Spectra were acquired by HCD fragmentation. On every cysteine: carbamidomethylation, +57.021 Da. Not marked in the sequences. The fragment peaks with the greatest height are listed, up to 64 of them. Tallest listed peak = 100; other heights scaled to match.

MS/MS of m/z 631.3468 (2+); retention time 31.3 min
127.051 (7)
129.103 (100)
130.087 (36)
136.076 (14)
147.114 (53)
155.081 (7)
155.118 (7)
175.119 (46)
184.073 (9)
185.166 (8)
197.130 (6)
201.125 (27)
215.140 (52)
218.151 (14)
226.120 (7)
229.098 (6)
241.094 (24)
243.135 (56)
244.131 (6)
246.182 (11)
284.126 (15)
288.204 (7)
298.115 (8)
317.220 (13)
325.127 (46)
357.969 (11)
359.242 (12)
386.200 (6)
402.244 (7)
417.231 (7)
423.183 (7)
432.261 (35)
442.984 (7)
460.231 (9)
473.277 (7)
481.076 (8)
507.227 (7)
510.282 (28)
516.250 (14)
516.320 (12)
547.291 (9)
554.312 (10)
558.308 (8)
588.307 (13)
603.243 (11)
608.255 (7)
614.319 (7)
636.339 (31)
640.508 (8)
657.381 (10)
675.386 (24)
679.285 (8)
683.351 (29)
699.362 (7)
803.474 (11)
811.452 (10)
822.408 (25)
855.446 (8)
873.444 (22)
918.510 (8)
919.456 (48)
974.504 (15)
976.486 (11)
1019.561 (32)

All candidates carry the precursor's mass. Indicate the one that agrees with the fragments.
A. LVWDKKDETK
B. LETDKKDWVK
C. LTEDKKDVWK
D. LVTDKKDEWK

Choice B (LETDKKDWVK). In terms of matched b and y ions, the counts are 1 for A, 11 for B, 8 for C and 2 for D.

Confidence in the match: 99%
Interpreted peaks:
ion	m/z
y(1)-H2O	129.103
y(1)-NH3	130.087
y(1)	147.114
a(2)	215.140
b(2)	243.135
y(2)	246.182
y(6)(2+)	402.244
y(3)	432.261
internal TDKK	473.277
y(8)(2+)	510.282
y(4)	547.291
internal KKDW	558.308
y(5)-H2O	657.381
y(5)	675.386
y(6)	803.474
y(7)	918.510
y(8)	1019.561